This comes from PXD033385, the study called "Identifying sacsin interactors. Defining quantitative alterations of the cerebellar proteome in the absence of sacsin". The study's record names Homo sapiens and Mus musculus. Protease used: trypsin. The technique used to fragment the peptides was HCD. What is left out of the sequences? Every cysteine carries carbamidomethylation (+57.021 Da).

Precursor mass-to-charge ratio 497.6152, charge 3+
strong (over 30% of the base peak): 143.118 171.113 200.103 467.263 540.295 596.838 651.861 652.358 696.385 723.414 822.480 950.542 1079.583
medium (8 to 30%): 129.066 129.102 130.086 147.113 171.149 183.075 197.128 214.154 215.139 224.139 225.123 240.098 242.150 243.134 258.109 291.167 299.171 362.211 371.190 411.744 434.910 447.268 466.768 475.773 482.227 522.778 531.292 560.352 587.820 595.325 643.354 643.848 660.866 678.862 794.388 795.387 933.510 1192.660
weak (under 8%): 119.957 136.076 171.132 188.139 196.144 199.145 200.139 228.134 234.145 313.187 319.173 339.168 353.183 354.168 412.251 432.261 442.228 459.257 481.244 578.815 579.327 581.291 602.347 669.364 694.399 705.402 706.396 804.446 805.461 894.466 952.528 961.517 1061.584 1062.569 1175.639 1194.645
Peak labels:
ion	m/z
y1	147.113
y2	234.145
y3	291.167
y4	447.268
y4++	224.139
y5	560.352
y6	723.414
y6++	362.211
y7	822.480
y7++	411.744
y8	950.542
y8++	475.773
y9	1079.583
y9++	540.295
y10	1192.660
y10++	596.838
y11++	660.866
y12++	696.385
b2	171.113
b3	299.171
b4	412.251
y1-H2O	129.102
y1-NH3	130.086
y6-H2O	705.402
y7-NH3	805.461
y8-NH3	933.510
y8-H2O++	466.768
y8-NH3++	467.263
y9-H2O++	531.292
y10-NH3	1175.639
y11-H2O++	651.861
y11-NH3++	652.358
a2	143.118
internal AQ	200.103
internal QV-CO	200.139
internal QL-CO	214.154
internal LE-CO	215.139
internal LE-H2O	225.123
internal QV	228.134
internal EQ-H2O	240.098
internal QL	242.150
internal LE	243.134
internal EQ	258.109
internal AQL	313.187
internal QLE-H2O	353.183
internal QLE	371.190
internal AQLE	442.228
Y immonium	136.076
Interpretation: VAQLEQVYIRGSK (confidence 0.99)
Modified residues: none
Formula: C66H111N19O20
Error: -1.0 ppm
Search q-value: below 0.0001
Species: Homo sapiens
Measured neutral mass: 1489.824 Da
Residues the ladder does not order: none